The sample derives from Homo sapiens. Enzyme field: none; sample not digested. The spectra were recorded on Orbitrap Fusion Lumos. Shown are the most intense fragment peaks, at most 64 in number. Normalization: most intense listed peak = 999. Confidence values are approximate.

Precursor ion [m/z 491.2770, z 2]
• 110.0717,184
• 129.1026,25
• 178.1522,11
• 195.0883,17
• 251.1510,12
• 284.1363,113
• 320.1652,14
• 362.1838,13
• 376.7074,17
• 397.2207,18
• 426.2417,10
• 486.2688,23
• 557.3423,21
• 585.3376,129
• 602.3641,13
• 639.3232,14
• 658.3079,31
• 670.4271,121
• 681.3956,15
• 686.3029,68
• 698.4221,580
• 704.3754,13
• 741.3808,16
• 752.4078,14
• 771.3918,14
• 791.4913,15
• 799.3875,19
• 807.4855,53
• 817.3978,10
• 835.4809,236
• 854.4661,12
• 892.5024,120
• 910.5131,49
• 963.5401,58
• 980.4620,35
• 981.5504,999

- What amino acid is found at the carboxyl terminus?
  Alanine, A.

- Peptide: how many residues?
  9 residues.

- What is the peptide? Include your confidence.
  1. RESIVLHGA	confident

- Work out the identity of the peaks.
  981.55,parent
698.42,b6
835.48,b7
110.07,Imm-H
585.34,b5
670.43,a6
892.50,b8
284.14,y3
807.49,a7
486.27,b4
557.34,a5
397.22,y4
195.09,internal-HG
681.40,b6-NH3
251.15,internal-LH

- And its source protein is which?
  Mannose-1-phosphate guanylyltransferase regulatory subunit alpha (GMPPA, Q96IJ6), residues 320 to 328.

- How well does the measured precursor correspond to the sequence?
  Since the calculated m/z is 491.2774, the error works out to -0.9 ppm.

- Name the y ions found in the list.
  y3 and y4.

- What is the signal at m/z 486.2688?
  The m/z 486.2688 peak is b4, meaning the first 4 residues (RESI), charge 1+.